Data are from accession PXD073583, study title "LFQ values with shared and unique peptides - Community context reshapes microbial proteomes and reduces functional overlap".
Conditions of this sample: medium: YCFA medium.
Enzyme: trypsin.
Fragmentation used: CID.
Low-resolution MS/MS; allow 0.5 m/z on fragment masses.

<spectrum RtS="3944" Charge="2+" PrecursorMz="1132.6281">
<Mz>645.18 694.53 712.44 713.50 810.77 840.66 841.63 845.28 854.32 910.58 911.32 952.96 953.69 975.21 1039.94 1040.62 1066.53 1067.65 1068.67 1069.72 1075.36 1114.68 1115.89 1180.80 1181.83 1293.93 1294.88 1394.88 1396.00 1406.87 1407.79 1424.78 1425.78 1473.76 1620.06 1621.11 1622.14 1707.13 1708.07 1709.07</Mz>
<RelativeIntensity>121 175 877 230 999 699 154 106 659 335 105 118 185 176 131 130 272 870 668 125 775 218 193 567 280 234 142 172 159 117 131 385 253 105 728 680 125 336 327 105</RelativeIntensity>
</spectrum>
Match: DAEEISPQTLINIKPVQAAVK
Confidence: firm
Other contenders: nothing close
Modified residues: none; Bonds covered: 13 of 20; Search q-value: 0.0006; Protein match: DNA-directed RNA polymerase subunit beta (rpoB, A0A1M5ZRY5); Location: 466-486; Taxon: Butyrivibrio fibrisolvens; Neutral mass: 2263.242 Da; Order not shown by the fragments: P7-Q8, P15-K21
Annotation: y15^2+ (810.77), y7 (712.44), y10 (1067.65), y20^2+ (1075.36), y15 (1620.06), y8 (840.66), y15 M+1 (1621.11), y10 M+1 (1068.67), y16^2+ (854.32), y11 (1180.80), b13 (1424.78), y16 (1707.13), y17^2+ (910.58), y16 M+1 (1708.07), y11 M+1 (1181.83), b10-18 (1066.53), b13 M+1 (1425.78), y12 (1293.93), y7 M+1 (713.50), y9 (953.69), y18^2+ (975.21), y7-18 (694.53), y13 (1394.88), y13 M+1 (1396.00), y8 M+1 (841.63), y12 M+1 (1294.88), y19^2+ (1039.94), b13-17 (1407.79), b13-18 (1406.87), y16-18^2+ (845.28)